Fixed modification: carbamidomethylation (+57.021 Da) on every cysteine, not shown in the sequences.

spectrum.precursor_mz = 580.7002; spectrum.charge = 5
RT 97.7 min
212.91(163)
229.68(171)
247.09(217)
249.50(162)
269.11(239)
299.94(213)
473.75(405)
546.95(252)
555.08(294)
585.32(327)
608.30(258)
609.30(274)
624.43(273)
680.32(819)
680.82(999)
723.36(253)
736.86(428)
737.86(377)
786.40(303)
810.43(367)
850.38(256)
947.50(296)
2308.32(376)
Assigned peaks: 585.32 = y5 | 810.43 = y7 +PQ | 608.30 = y11(2+) | 269.11 = b2 +MH | 680.32 = b11(2+) | 736.86 = b12(2+) +L | 786.40 = b13(2+) +V | 680.82 = b11(2+)+i
Interpretation: MHEQQFNHPPLLVLNSFGPQGMHIK [0.90]
Modifications: none | Formula: C131H199N37O34S2 | Theoretical neutral mass: 2898.4422 Da | Precursor error: +7.7 ppm | Protein: Suppressor of SWI4 1 homolog (Ppan, Q91YU8) | Precursor neutral mass: 2898.465 Da | Order not fixed by the main ion series: M1-H2, E3-L11, N15-G18, P19-Q20, G21-K25

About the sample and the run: Species sampled: Mus musculus. Experimental condition: strain: F9; tumor type: teratocarcinoma; extract: membrane-enriched fraction. Peptides were produced with trypsin as the protease. For these measurements the instrument was Q Exactive and fragmentation was done by HCD.